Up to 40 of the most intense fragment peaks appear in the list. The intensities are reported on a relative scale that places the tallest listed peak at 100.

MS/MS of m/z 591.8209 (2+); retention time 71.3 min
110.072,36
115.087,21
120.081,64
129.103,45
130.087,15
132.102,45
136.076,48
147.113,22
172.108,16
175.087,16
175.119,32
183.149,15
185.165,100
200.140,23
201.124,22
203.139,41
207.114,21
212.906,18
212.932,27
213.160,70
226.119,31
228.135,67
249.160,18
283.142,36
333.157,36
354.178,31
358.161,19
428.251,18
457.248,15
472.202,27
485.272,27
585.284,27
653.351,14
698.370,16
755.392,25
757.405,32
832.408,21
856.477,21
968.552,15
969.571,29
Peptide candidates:
1. LNIDEIGPQAL (confident, 99%)
Formula: C52H87N13O18
Precursor mass error: -1.7 ppm
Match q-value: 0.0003
Observed mass: 1181.627 Da
Specificity: one end was not made by the enzyme
Stretches of unproven order: L1-N2, I3-E5, P8-Q9
Ion assignments: 132.102 (y1), 200.140 (a2), 203.139 (y2), 228.135 (b2), 283.142 (internal GPQ), 354.178 (internal GPQA), 358.161 (internal IDE), 428.251 (y4), 472.202 (internal NIDE), 485.272 (y5), 585.284 (b5), 698.370 (b6), 755.392 (b7)

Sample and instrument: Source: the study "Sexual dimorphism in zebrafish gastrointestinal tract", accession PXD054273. The sample comes from Danio rerio. Recorded for this sample: material: gastrointestinal tract. The peptides come from proteins digested with trypsin. Spectra were acquired by HCD fragmentation; the instrument was Q Exactive HF.